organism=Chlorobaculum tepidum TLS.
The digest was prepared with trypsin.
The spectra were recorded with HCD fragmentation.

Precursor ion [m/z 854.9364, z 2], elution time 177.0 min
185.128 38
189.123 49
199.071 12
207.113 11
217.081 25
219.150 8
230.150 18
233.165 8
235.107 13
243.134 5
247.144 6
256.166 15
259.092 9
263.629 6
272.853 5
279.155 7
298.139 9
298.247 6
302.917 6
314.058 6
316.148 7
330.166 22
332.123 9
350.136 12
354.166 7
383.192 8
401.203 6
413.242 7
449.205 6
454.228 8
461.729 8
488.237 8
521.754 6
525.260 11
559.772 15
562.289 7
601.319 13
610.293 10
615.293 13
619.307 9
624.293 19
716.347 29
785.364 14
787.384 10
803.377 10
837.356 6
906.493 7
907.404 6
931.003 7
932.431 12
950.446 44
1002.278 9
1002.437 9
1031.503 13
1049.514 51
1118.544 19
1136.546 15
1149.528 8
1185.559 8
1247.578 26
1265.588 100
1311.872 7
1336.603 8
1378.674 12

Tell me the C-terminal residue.
Glycine, G.

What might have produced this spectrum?
TKEELDSFVSELAALG, probability 0.99

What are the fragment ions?
int(LA) 185.128
y2 189.123
int(SE-H2O) 199.071
int(SF-CO) 207.113
int(SE) 217.081
int(FV-CO) 219.150
b2 230.150
int(SF) 235.107
int(EL) 243.134
int(FV) 247.144
int(LAA) 256.166
int(EE) 259.092
int(LDS-H2O) 298.139
int(LDS) 316.148
int(SEL) 330.166
int(DSF-H2O) 332.123
int(DSF) 350.136
int(SELA) 401.203
int(DSFV) 449.205
b4 488.237
b9++ 525.260
b10-H2O++ 559.772
b5 601.319
b11-H2O++ 624.293
b6 716.347
b7-H2O 785.364
b7 803.377
y9 906.493
b8-H2O 932.431
b8 950.446
b9-H2O 1031.503
b9 1049.514
b10-H2O 1118.544
b10 1136.546
b11-H2O 1247.578
b11 1265.588
b12 1378.674